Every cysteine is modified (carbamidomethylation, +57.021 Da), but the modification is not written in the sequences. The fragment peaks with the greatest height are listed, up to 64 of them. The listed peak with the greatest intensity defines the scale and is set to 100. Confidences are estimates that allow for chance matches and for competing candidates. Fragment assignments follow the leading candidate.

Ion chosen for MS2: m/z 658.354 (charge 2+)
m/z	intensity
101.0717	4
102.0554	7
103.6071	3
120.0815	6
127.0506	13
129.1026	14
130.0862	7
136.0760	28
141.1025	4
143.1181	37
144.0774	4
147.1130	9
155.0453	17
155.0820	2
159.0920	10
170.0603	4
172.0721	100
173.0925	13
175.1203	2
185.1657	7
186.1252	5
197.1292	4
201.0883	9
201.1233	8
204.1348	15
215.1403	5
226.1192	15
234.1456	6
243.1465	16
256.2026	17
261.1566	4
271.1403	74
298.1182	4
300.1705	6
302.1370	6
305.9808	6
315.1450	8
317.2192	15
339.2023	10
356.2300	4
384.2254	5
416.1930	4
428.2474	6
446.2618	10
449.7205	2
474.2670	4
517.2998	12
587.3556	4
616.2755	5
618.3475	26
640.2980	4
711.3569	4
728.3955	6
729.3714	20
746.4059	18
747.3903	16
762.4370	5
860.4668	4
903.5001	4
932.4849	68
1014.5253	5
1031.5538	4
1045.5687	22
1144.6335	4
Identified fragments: 147.1130 -> y1 +K | 204.1348 -> y2 +G | 317.2192 -> y3 +L | 446.2618 -> y4 +E | 517.2998 -> y5 +A | 618.3475 -> y6 +T | 746.4059 -> y7 +Q | 932.4849 -> y8 +W | 1045.5687 -> y9 +I | 1144.6335 -> y10 +V | 172.0721 -> b2 +GN | 271.1403 -> b3 +V | 384.2254 -> b4 +I | 129.1026 -> y1-H2O | 130.0862 -> y1-NH3 | 186.1252 -> y2-H2O | 428.2474 -> y4-H2O | 728.3955 -> y7-H2O | 155.0453 -> b2-NH3 | 144.0774 -> a2 | 243.1465 -> a3 | 356.2300 -> a4 | 155.0820 -> int. TA-H2O | 173.0925 -> int. TA | 201.0883 -> int. AE | 300.1705 -> int. IW | 302.1370 -> int. TAE | 315.1450 -> int. WQ | 416.1930 -> int. WQT | 101.0717 -> imm(Q) | 102.0554 -> imm(E) | 159.0920 -> imm(W)
Shortlist:
- GNVIWQTAELGK (prob. 0.99)
Molecular formula: C59H94N16O18; Calculated mass: 1314.6932 Da; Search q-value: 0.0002; Species: Clostridioides difficile; Stretches of unproven order: G1-N2

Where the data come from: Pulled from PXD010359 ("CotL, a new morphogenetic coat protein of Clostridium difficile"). The sample was obtained from Clostridioides difficile 630. Sample details: strain: 630; material: spores; extract: total spore proteins, urea 8 M. Protein digestion was performed with trypsin. Recorded with HCD fragmentation (instrument: Q Exactive HF).